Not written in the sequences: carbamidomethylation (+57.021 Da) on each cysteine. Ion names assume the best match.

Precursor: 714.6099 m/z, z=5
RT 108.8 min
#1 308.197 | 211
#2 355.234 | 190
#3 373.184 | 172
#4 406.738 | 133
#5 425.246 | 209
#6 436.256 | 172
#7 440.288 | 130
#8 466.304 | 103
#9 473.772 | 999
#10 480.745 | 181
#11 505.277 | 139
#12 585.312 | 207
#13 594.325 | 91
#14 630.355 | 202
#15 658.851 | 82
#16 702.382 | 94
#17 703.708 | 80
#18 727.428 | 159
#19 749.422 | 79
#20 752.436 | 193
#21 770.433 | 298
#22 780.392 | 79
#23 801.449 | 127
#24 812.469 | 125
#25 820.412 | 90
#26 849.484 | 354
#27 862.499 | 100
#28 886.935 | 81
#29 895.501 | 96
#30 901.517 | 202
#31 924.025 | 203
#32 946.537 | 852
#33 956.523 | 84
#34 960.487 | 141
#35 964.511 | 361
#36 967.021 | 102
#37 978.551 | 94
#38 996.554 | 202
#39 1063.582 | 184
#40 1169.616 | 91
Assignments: 440.29 y4+; 752.44 y7+ +PSQ; 849.48 y8+ +P; 425.25 y8++; 946.54 y9+ +P; 473.77 y9++; 770.43 y15++; 924.03 y18++ +PPL; 355.23 b3+ +LLQ; 308.20 int PPL; 436.26 int PPLQ; 594.33 int PPLQSA
First choice: LLQPFQPGSKPPFLATPPLPPLQSAPPPSQPPVK (toss-up)

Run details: The sample derives from Homo sapiens. Sample conditions: strain: U2OS; treatment: untreated; time: 0 h; extract: His10-SUMO-2 conjugate purification (denaturing). The protein sample was treated with trypsin for digestion. Fragmentation method: HCD.